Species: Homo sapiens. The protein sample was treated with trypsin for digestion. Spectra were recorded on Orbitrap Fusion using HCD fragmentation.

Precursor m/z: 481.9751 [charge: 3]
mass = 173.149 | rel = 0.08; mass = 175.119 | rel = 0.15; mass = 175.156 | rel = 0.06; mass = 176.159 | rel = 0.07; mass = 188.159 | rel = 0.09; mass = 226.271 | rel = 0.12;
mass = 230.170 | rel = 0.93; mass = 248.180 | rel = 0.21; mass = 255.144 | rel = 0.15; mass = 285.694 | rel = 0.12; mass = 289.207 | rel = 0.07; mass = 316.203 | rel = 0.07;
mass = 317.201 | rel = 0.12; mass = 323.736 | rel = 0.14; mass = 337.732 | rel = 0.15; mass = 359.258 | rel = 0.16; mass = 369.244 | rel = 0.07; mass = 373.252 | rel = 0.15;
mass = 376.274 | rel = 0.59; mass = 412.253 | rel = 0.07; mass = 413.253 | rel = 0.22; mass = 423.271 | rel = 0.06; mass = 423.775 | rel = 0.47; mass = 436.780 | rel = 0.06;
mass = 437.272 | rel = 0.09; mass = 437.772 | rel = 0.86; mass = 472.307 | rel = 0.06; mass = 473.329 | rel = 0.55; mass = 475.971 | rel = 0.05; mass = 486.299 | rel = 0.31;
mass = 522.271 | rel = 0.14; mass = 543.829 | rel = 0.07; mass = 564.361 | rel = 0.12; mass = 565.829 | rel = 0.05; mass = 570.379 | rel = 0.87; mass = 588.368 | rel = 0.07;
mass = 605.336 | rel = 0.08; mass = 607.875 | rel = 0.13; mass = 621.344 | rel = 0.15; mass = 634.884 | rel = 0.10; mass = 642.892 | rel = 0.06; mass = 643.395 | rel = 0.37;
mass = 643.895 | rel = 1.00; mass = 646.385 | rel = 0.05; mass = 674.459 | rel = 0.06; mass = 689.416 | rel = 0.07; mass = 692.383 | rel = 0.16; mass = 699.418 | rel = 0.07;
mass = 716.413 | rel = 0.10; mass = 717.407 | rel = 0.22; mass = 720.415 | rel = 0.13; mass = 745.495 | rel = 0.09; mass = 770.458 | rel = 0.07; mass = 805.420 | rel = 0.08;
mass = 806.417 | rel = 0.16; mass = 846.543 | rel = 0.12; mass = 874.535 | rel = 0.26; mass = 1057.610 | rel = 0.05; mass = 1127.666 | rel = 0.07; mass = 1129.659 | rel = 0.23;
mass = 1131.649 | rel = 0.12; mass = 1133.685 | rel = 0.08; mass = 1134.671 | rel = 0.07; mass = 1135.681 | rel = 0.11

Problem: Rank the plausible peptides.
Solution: [TMT6plex]-SK[TMT6plex]AEPPK[TMT6plex] (very strong, 99%)

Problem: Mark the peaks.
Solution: {"376.274": "y1", "473.329": "y2", "570.379": "y3", "285.694": "y3 2+", "699.418": "y4", "770.458": "y5", "564.361": "y6 2+", "317.201": "b1", "674.459": "b2", "337.732": "b2 2+", "745.495": "b3", "373.252": "b3 2+", "874.535": "b4", "437.772": "b4 2+", "486.299": "b5 2+", "289.207": "a1", "846.543": "a4", "475.971": "p-H2O 3+", "230.170": "tag ion"}

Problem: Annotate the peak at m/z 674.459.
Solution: m/z 674.459 corresponds to b2, i.e. the first 2 residues (SK), charge 1+.

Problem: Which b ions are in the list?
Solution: b1, b2, b3, b4 and b5.

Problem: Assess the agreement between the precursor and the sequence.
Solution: Theoretical m/z 481.9761; mass error -2.1 ppm.

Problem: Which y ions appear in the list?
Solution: y1, y2, y3, y4, y5 and y6.